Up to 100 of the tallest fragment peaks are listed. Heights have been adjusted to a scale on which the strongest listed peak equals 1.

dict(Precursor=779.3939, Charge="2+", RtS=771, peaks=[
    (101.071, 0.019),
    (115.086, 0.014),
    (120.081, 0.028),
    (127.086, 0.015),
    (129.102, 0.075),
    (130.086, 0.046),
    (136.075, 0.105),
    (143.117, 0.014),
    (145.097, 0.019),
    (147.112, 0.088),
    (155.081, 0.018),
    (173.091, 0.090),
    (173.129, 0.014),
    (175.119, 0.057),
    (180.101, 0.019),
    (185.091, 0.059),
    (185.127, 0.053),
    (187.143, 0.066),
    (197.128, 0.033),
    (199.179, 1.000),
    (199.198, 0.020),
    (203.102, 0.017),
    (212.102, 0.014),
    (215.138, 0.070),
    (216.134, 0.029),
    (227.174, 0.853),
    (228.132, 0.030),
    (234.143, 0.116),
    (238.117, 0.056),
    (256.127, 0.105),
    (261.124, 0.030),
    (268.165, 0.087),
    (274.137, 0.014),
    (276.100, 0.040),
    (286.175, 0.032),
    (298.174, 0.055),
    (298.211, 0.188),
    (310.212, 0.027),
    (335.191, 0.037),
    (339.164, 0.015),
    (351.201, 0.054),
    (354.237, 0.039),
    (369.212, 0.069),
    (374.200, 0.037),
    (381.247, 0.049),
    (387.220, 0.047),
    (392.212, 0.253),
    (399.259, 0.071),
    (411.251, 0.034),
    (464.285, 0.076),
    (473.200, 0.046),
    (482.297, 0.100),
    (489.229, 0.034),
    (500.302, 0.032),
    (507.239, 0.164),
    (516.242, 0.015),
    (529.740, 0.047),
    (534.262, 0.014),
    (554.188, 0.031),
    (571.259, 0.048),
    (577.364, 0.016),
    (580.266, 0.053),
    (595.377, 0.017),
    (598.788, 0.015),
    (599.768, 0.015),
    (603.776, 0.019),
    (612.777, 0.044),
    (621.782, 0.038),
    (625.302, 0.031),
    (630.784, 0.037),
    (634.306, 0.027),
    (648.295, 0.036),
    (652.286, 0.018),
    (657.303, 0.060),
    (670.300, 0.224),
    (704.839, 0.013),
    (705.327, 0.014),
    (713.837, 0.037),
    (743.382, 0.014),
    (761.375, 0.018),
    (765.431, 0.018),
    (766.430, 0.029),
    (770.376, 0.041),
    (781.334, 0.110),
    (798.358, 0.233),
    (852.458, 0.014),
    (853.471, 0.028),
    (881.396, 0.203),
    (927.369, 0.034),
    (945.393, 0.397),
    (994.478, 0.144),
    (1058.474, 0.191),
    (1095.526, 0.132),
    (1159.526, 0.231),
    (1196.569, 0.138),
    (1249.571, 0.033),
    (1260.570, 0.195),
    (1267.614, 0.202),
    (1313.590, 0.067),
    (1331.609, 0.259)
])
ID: LLATTLM[Oxidation]QYDGTSK
Assignment confidence: 99%
PTMs: oxidation on M7; Monoisotopic mass: 1556.7756 Da; Cleavages seen: 12 of 13; Organism: Dictyostelium discoideum; Residues whose order the peaks leave open: none
Assigned peaks: {"imm(Q)": 101.071, "y1-H2O+": 129.102, "y1-NH3+": 130.086, "imm(Y)": 136.075, "int AT-CO": 145.097, "y1+": 147.112, "int AT-H2O": 155.081, "int AT": 173.091, "int TT-H2O": 185.091, "int LA": 185.127, "int TL-CO": 187.143, "int TL-H2O": 197.128, "a2+": 199.179, "int TT": 203.102, "int TL": 215.138, "y2-H2O+": 216.134, "b2+": 227.174, "y2+": 234.143, "int ATT-H2O": 256.127, "int LM[Oxidation]": 261.124, "int LAT-H2O": 268.165, "int ATT": 274.137, "int M[Oxidation]Q": 276.100, "int LAT": 286.175, "b3+": 298.211, "y3+": 335.191, "y4-H2O+": 374.200, "b4-H2O+": 381.247, "int LATT": 387.220, "y4+": 392.212, "b4+": 399.259, "y8++": 473.200, "b5-H2O+": 482.297, "y5-H2O+": 489.229, "b5+": 500.302, "y5+": 507.239, "y9++": 529.740, "int M[Oxidation]QYD": 554.188, "y10-H2O++": 571.259, "y10++": 580.266, "b6-H2O+": 595.377, "y11-CH4SO++": 598.788, "y11-H2O++": 621.782, "y11++": 630.784, "y6-H2O+": 652.286, "y12-H2O++": 657.303, "y6+": 670.300, "y13-H2O++": 713.837, "y7-NH3+": 781.334, "y7+": 798.358, "y8-CH4SO+": 881.396, "y8+": 945.393, "y9-CH4SO+": 994.478, "y9+": 1058.474, "y10-CH4SO+": 1095.526, "y10+": 1159.526, "y11-CH4SO+": 1196.569, "y11+": 1260.570, "y12-CH4SO+": 1267.614, "y12-H2O+": 1313.590, "y12+": 1331.609}

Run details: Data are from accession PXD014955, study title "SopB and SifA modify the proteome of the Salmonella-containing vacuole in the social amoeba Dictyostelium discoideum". The study covers Dictyostelium discoideum and Salmonella enterica subsp. enterica serovar Typhimurium str. 14028S. The sample: fraction: gel slice 6. Proteins were proteolysed with trypsin. These are HCD spectra acquired on Q Exactive.